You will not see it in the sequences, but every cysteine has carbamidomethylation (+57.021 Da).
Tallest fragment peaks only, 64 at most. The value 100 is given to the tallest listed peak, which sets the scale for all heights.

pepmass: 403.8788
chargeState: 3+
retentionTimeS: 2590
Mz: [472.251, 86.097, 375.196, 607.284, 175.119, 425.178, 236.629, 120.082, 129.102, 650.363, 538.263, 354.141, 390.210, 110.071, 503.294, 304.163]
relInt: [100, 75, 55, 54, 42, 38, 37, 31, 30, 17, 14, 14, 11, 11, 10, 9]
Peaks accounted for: 175.119 [y1], 304.163 [y2], 375.196 [y3], 472.251 [y4], 236.629 [y4++], 354.141 [b3], 425.178 [b4], 538.263 [b5], 607.284 [b6-H2O], 86.097 [imm L/I], 110.071 [imm H]
First choice: DTHALSLPAER
Certainty: almost certain, 99%
PTMs: none
Chemical formula: C51H84N16O18
Precursor error: -0.3 ppm
Explained intensity: 82%
Neutral mass: 1208.615 Da
Residues the ladder does not order: D1-H3, S6-L7

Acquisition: Sample species: Microbacterium sp. Experimental condition: strain: Viu2A. The protein sample was treated with trypsin for digestion. What were the spectra measured on? Q Exactive HF.